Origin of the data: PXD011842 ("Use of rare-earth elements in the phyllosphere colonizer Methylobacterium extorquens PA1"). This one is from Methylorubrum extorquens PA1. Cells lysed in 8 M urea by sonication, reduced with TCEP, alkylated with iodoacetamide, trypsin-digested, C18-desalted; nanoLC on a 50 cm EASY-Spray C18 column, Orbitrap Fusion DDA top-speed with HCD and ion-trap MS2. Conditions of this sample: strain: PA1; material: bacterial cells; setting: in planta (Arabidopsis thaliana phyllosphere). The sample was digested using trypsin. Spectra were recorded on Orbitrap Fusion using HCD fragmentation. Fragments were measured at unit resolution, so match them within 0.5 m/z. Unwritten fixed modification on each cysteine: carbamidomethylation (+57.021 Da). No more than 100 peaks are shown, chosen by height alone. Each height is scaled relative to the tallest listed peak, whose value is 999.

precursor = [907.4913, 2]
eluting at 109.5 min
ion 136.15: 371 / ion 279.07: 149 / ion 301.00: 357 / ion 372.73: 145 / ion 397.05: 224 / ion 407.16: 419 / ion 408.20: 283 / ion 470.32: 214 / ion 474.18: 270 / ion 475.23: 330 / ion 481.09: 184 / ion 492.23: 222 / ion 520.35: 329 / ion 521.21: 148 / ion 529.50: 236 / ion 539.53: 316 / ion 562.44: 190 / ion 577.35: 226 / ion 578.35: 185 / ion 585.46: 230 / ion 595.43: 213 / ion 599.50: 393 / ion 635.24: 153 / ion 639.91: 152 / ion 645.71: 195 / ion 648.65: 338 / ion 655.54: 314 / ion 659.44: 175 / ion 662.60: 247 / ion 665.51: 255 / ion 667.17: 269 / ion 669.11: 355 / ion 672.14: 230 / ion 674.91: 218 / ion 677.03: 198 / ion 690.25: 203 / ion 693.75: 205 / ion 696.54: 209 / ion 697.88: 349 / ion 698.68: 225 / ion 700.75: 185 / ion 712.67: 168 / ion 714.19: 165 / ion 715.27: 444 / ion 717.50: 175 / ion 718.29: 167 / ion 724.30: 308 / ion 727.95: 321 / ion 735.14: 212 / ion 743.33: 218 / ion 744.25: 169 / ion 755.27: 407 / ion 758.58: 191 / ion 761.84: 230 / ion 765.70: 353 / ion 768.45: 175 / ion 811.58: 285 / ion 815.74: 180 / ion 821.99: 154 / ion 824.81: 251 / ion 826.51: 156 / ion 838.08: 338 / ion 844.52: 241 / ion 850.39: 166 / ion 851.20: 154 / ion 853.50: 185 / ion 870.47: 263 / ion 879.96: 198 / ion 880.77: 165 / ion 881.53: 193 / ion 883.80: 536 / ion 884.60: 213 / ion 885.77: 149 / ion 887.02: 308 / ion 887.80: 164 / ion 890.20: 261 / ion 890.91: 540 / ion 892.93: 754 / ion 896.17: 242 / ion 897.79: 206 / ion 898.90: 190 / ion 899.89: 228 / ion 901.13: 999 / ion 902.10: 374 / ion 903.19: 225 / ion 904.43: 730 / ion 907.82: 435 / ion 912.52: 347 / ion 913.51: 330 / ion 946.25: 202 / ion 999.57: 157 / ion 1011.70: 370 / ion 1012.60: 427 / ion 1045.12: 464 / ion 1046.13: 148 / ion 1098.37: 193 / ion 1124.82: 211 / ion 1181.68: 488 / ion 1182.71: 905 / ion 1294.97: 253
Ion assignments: 301.00 (y3+ +GPK), 811.58 (y7+), 912.52 (y8+ +T), 1011.70 (y9+ +V), 1124.82 (y10+ +L), 1181.68 (y11+ +G), 407.16 (b4+), 520.35 (b5+ +L), 690.25 (b7+ +LG), 492.23 (a5+), 136.15 (Imm-Y), 521.21 (b5+ isotope)
ID: AGYDLLGLVTYFTVGPK
Posterior probability: 0.90
Alternative assignments: -
Modified residues: none | Elemental formula: C87H132N18O24 | Theoretical neutral mass: 1812.9662 Da | Matched intensity: 13% | Backbone bonds with an ion: 8 of 16 | Order not shown by the fragments: A1-D4, Y11-V14, G15-K17